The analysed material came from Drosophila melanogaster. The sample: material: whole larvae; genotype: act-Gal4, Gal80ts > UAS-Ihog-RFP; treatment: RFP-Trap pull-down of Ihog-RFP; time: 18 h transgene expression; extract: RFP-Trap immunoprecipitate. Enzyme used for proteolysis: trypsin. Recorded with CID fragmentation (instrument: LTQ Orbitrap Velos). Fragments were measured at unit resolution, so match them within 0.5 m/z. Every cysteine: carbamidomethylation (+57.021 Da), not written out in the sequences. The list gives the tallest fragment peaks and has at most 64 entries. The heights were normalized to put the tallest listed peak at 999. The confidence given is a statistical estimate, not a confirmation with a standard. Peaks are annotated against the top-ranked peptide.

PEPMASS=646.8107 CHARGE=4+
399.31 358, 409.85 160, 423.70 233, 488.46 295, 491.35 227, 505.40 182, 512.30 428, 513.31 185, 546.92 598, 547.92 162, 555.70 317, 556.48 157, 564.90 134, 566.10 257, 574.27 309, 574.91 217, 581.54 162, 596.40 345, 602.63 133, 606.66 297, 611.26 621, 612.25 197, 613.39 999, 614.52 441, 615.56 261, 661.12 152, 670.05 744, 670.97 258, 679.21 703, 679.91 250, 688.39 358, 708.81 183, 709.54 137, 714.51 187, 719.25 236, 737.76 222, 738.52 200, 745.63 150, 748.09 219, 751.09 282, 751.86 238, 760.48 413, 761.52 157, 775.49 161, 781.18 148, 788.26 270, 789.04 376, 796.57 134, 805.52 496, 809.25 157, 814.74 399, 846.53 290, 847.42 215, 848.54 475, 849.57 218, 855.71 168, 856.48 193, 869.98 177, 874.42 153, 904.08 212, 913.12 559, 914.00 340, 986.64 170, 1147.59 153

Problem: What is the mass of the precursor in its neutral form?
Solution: Take the m/z, subtract 1.00728, multiply what remains by 4, and you get 2583.214 Da.

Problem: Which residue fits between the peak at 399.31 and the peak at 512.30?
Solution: With a residue mass of 113.08, leucine or isoleucine (L/I) matches the gap of 112.99.

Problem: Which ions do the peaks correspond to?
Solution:
ion	m/z
y3 +HSR	399.31
y4 +I	512.30
y5 +T	613.39
y6 +F	760.48
y7 +N	874.42
y8++ +T	488.46
y10 +GD	1147.59
y12++ +EV	688.39
y15++ +YTV	869.98
y21+++	814.74
b7	846.53
b7++	423.70
b8++ +Y	505.40
b11++ +TVE	670.05
b13++ +VG	748.09
b14++ +D	805.52
b16++ +TN	913.12
b17++ +F	986.64
b14-H2O++	796.57
b16-H2O++	904.08
y4 isotope	513.31
y5 isotope	614.52
y6 isotope	761.52

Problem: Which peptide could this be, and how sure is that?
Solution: (ac)-TTAQHQHYTVEVGDTNFTIHSR (prob. 99%)